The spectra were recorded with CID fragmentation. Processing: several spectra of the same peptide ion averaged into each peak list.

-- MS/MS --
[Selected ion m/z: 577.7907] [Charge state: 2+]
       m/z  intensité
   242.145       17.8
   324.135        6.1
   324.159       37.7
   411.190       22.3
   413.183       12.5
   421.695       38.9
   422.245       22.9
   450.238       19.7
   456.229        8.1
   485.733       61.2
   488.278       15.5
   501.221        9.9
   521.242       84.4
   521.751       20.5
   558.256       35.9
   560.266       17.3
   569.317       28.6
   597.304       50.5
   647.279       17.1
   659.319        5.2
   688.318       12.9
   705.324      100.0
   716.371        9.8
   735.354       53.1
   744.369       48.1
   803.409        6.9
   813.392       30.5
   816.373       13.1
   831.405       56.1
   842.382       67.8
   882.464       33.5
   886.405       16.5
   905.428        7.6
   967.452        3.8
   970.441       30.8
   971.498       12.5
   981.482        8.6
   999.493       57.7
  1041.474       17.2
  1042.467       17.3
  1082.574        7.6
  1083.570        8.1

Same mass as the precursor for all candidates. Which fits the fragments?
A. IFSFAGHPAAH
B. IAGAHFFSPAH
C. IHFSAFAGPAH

B, peptide IAGAHFFSPAH.

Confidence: very high
Peaks accounted for:
324.159	y(3) +PAH
411.190	y(4) +S
558.256	y(5) +F
705.324	y(6) +F
842.382	y(7) +H
421.695	y(7) 2+
970.441	y(9) +GA
1041.474	y(10) +A
521.242	y(10) 2+
242.145	b(3) +IAG
450.238	b(5) +AH
597.304	b(6) +F
744.369	b(7) +F
831.405	b(8) +S
999.493	b(10) +PA
813.392	b(8)-H2O
981.482	b(10)-H2O
422.245	a(5)
569.317	a(6)
716.371	a(7)
803.409	a(8)
971.498	a(10)
413.183	GAHF internal
521.751	y(10) 2+ iso1
1042.467	y(10) iso1